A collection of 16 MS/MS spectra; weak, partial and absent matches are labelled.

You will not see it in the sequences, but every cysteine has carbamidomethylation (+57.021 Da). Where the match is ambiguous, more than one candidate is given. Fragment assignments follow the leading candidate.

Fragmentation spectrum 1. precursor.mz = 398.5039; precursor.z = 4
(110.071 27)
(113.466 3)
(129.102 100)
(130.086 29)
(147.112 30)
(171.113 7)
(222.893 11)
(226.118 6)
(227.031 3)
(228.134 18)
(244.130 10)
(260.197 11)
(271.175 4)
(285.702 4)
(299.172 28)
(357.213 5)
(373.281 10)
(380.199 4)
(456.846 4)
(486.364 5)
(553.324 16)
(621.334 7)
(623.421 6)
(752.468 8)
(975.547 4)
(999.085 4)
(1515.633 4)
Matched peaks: 110.07: immonium H | 129.10: y1-H2O | 130.09: y1-NH3 | 147.11: y1 | 260.20: y2 | 357.21: b3 | 373.28: y3 | 486.36: y4 | 553.32: b10^2 | 623.42: y5 | 752.47: y6
Candidate: IKDKIGALEHLLLK
Chance of being right: 0.99
Also possible: none

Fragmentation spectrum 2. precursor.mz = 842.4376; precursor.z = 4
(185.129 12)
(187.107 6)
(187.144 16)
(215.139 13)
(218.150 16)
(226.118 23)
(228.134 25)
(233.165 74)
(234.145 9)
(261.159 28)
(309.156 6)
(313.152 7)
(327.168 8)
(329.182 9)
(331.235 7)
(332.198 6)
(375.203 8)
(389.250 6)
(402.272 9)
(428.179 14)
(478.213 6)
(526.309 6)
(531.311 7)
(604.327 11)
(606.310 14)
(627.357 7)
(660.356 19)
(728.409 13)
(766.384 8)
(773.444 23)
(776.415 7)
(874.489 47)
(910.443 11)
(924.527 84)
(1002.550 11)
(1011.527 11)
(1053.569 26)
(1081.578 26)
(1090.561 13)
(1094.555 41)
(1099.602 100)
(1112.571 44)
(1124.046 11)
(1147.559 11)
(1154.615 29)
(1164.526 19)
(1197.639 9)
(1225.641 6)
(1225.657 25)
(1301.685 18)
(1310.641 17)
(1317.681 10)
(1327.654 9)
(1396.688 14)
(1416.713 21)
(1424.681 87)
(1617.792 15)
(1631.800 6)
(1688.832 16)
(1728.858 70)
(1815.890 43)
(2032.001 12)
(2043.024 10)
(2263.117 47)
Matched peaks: 185.13: b2 | 228.13: int(VGA) | 313.15: int(PSGA) | 329.18: b4 | 389.25: y3 | 428.18: int(PSGAD) | 526.31: y4 | 604.33: b13-H2O^2 | 627.36: y5 | 728.41: y6 | 924.53: y8 | 1011.53: b11 | 1053.57: y9 | 1094.56: b12-H2O | 1112.57: b12 | 1154.62: y10 | 1225.66: b13 | 1301.69: y11 | 1416.71: y12 | 1631.80: y15 | 1728.86: y16 | 1815.89: y17 | 2043.02: y20
Candidate: ALGSPDRAGSVTLVGAVSPSGADFTEPVTTHTIR
Chance of being right: 0.99
Also possible: none

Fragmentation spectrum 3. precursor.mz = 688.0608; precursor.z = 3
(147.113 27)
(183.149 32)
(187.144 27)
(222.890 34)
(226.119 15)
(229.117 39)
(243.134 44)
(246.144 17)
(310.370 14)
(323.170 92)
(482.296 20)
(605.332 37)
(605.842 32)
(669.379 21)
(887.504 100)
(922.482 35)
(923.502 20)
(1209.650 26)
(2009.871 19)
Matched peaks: 147.11: y1 | 243.13: b2 | 323.17: int(PPQ) | 482.30: int(PSLAL) | 605.33: y11^2 | 669.38: b6 | 887.50: y8 | 1209.65: y11
Candidate: LEVEVVLAPPQPSLALVCK
Chance of being right: 0.90
Also possible: none

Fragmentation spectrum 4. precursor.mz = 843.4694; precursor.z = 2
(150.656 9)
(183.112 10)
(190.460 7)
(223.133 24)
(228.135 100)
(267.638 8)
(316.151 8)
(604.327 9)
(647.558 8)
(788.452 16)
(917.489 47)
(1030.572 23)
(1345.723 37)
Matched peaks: 228.14: b2 | 316.15: int(IDS) | 604.33: y5 | 788.45: y7 | 917.49: y8 | 1030.57: y9 | 1345.72: y12
Candidate: LNIDSLIEAIETNIK
Chance of being right: 0.90
Also possible: none

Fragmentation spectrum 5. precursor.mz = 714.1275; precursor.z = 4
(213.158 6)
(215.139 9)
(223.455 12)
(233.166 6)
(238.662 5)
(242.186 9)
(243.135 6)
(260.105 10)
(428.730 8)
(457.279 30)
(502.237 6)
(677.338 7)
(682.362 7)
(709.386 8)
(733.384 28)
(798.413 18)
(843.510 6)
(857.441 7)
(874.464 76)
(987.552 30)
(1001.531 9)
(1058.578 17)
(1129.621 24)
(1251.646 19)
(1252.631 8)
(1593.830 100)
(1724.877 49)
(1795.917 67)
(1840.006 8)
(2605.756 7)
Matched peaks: 215.14: int(LT) | 242.19: b2 | 260.11: int(AMG) | 428.73: b8-H2O^2 | 457.28: y5 | 709.39: b7-H2O | 733.38: y13^2 | 857.44: b8-NH3 | 874.46: b8 | 987.55: b9 | 1058.58: b10 | 1129.62: b11 | 1251.65: y11 | 1593.83: y15 | 1724.88: y16 | 1795.92: y17
Candidate: KLPESATFLAAMGALTDYMEKKPAAAK
Chance of being right: 0.90
Also possible: none

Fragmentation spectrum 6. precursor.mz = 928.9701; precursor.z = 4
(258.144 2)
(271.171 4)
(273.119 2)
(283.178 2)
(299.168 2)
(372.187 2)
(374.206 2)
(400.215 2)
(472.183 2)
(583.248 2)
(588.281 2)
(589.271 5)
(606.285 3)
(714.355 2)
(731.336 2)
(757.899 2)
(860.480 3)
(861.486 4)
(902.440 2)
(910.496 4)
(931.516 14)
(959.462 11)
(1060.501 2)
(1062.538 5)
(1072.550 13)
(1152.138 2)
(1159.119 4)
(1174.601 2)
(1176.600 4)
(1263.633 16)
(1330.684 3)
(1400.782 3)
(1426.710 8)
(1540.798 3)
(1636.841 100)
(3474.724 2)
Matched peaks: 258.14: y3-NH3 | 273.12: int(GTN) | 283.18: int(PGK) | 299.17: int(VAAG) | 372.19: int(GTNV) | 374.21: int(PIY) | 588.28: b6-H2O | 606.29: b6 | 731.34: b8-NH3 | 860.48: y9 | 861.49: y9 isotope | 931.52: y10 | 1176.60: y12 | 1263.63: y13 | 1636.84: y16
Candidate: AYGTNVAAGVTPGKGGQTFEGIPIYSNMADAVKATGAK
Chance of being right: 0.60
Also possible: none

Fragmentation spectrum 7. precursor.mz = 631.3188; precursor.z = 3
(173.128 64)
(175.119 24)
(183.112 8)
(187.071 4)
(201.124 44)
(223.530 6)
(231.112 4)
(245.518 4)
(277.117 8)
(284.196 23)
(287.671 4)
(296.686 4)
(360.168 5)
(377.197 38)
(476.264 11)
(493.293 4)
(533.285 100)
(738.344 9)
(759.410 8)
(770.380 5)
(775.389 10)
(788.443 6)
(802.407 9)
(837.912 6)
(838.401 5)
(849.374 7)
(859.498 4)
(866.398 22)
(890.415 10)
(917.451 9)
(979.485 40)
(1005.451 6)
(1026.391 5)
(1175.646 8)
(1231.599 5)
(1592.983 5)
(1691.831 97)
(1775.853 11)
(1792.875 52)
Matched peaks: 173.13: a2 | 175.12: y1 | 183.11: b2-H2O | 201.12: b2 | 360.17: y3-NH3 | 377.20: y3 | 476.26: y4 | 533.29: y5 | 775.39: y7 | 788.44: b7 | 837.91: y15-NH3^2 | 890.42: y8 | 1005.45: y9 | 1231.60: b11 | 1691.83: y15 | 1775.85: y16-NH3 | 1792.88: y16
Candidate: VTFGRLNVDDNQGVAMR
Chance of being right: 0.99
Also possible: none

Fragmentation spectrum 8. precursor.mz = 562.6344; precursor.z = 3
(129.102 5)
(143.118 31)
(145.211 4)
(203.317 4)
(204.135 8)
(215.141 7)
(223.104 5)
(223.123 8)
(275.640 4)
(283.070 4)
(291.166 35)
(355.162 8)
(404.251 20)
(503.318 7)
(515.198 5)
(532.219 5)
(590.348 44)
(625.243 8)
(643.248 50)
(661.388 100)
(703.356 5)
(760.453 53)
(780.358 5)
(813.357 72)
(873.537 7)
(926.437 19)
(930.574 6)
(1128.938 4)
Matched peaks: 129.10: y1-H2O | 204.14: y2 | 291.17: y3 | 355.16: int(PQE) | 404.25: y4 | 503.32: y5 | 515.20: b4 | 590.35: y6 | 625.24: b5-H2O | 643.25: b5 | 661.39: y7 | 760.45: y8 | 813.36: b7 | 873.54: y9 | 926.44: b8 | 930.57: y10
Candidate: CPQEQIGIVASVLSGK
Chance of being right: 0.99
Also possible: none

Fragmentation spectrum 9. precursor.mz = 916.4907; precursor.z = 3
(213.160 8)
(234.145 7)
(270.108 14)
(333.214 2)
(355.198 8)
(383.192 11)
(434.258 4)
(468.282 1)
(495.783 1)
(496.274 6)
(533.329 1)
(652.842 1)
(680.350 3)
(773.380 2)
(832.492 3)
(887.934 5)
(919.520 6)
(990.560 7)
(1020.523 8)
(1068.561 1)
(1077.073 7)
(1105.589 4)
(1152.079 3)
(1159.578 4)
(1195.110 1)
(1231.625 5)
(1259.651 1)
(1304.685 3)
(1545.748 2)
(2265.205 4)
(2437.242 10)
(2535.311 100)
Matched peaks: 213.16: b2 | 234.15: y2 | 270.11: int(PGD) | 333.21: y3 | 383.19: int(LPGD) | 434.26: y4 | 495.78: y10^2 | 496.27: int(PGDII) | 533.33: y5 | 652.84: y13^2 | 832.49: y8 | 919.52: y9 | 990.56: y10 | 1020.52: y19^2 | 1068.56: y20-NH3^2 | 1077.07: y20^2 | 1105.59: y11 | 1259.65: y24-NH3^2 | 1304.69: y13 | 2535.31: y24
Candidate: VLPGDIISIRYTDQADASGNKVTVSK
Chance of being right: 0.90
Also possible: none

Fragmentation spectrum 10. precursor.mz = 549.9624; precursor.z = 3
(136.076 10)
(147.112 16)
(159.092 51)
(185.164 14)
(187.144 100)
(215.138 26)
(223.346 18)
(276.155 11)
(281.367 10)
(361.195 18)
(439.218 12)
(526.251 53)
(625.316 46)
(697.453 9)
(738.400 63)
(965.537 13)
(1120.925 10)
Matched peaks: 136.08: immonium Y | 147.11: y1 | 159.09: immonium W | 187.14: a2 | 215.14: b2 | 276.16: y2 | 361.20: y6-NH3^2 | 439.22: y3 | 526.25: y4 | 625.32: y5 | 738.40: y6 | 965.54: y9
Candidate: TLWGPQGGIIVSYEK
Chance of being right: 0.99
Also possible: none

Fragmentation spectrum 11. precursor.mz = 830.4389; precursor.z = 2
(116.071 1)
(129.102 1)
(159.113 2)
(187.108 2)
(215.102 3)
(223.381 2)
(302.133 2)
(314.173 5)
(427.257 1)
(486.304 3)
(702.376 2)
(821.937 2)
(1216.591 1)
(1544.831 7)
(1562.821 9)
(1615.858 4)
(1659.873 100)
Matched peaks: 116.07: y1 | 187.11: a2 | 215.10: b2 | 314.17: b3 | 427.26: b4 | 486.30: y4 | 702.38: y6 | 821.94: p-NH3^2 | 1216.59: y10-NH3 | 1544.83: b13 | 1659.87: p
Candidate: DVVLYPRDTDRLTP
Chance of being right: 0.90
Also possible: none

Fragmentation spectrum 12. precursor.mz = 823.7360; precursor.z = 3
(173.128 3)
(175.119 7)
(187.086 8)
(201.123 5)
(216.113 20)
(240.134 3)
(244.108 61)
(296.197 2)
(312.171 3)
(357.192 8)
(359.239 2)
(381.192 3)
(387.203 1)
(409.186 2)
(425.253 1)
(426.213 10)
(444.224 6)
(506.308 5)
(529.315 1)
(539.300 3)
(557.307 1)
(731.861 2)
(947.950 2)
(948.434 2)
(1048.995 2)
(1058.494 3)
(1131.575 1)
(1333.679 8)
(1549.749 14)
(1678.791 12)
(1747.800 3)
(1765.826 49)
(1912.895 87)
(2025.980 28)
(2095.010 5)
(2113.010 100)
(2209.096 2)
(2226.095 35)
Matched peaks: 173.13: int(LS-CO) | 175.12: y1 | 201.12: int(LS) | 216.11: a2 | 244.11: b2 | 357.19: b3 | 359.24: y3 | 387.20: int(WLS) | 426.21: b4-H2O | 444.22: b4 | 506.31: y4 | 529.32: a5 | 539.30: b5-H2O | 557.31: b5 | 731.86: y12^2 | 947.95: y16-H2O^2 | 948.43: y16-NH3^2 | 1131.58: y9-NH3 | 1333.68: y11 | 1549.75: y13 | 1678.79: y14 | 1747.80: y15-H2O | 1765.83: y15 | 1912.90: y16 | 2025.98: y17 | 2095.01: y18-H2O | 2113.01: y18 | 2226.10: y19
Candidate: GWLSLFSESENAGNRWEFLAR
Chance of being right: 0.99
Also possible: none

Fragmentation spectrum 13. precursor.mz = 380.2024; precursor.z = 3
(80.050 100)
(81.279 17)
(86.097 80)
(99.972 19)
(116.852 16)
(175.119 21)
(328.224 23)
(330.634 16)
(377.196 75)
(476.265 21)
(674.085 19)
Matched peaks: 86.10: immonium L/I | 175.12: y1 | 377.20: y3 | 476.27: y4
Candidate: IKEYEVAMR
Chance of being right: 0.90
Also possible: none

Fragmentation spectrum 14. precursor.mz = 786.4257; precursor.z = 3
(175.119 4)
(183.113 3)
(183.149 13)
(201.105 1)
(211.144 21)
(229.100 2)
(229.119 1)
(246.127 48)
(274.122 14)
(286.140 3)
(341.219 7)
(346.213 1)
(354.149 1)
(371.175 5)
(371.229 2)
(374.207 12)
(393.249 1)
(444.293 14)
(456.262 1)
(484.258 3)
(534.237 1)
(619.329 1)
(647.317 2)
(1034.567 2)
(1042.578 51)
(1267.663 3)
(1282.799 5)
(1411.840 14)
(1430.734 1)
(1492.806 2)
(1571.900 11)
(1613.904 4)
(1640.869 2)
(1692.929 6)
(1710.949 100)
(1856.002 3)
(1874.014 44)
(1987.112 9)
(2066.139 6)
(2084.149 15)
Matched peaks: 175.12: y1 | 183.15: int(LP-CO) | 211.14: int(LP) | 246.13: a2 | 274.12: b2 | 286.14: int(DGL) | 371.18: b3 | 374.21: int(PLY) | 444.29: y4 | 456.26: a4 | 484.26: b4 | 619.33: a5 | 647.32: b5 | 1042.58: y19^2 | 1282.80: y12 | 1411.84: y13 | 1613.90: y15 | 1692.93: y16-H2O | 1710.95: y16 | 1856.00: y17-H2O | 1874.01: y17 | 1987.11: y18 | 2066.14: y19-H2O | 2084.15: y19
Candidate: CLPLYPSDEGKGIIRVDGLVR
Chance of being right: 0.90
Also possible: none

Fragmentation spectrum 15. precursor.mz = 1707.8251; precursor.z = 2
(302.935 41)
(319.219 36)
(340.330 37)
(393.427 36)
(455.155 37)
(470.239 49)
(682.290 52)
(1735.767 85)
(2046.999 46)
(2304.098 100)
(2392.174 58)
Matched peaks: 470.24: int(PCVI) | 682.29: y6 | 1735.77: y16 | 2304.10: y22
Candidate: VVNEPCVIISPAGMLVGGSAIFYTQEMMGSEK
Chance of being right: 0.60
Also possible: none

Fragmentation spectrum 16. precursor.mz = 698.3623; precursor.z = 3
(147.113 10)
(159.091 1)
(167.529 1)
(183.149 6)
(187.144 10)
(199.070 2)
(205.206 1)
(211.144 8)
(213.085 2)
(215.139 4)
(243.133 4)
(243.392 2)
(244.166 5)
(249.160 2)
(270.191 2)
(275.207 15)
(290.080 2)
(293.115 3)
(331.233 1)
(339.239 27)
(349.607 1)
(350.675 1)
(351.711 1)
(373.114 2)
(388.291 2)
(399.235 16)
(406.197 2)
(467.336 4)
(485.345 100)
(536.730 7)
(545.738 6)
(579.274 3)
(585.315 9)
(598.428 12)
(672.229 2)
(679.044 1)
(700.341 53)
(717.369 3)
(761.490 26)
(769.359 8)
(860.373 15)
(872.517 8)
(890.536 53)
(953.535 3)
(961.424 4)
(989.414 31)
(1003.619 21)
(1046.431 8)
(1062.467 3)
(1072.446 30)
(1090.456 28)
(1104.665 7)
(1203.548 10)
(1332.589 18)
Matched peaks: 147.11: y1 | 159.09: immonium W | 183.15: int(IP-CO) | 187.14: int(TI-CO) | 211.14: int(IP) | 215.14: int(TI) | 243.13: int(LE) | 270.19: b2 | 275.21: y2 | 290.08: int(CE) | 293.12: int(EY) | 339.24: int(PLK) | 350.68: b5^2 | 388.29: y3 | 399.24: b3 | 406.20: int(IEY) | 467.34: y4-H2O | 485.35: y4 | 536.73: b8-H2O^2 | 545.74: b8^2 | 585.32: b4 | 598.43: y5 | 700.34: b5 | 761.49: y6 | 860.37: b6 | 872.52: y7-H2O | 890.54: y7 | 961.42: a7 | 989.41: b7 | 1003.62: y8 | 1062.47: a8 | 1072.45: b8-H2O | 1090.46: b8 | 1104.67: y9 | 1203.55: b9 | 1332.59: b10
Candidate: RLEWDCETIEYIPLKK
Chance of being right: 0.99
Also possible: none

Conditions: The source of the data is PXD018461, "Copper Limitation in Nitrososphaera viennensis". The specimen is from Nitrososphaera viennensis EN76. Proteolysis: trypsin. Run on Q Exactive Plus. Peaks come from MaxQuant's processed lists, in which most multiply charged fragments are given as 1+.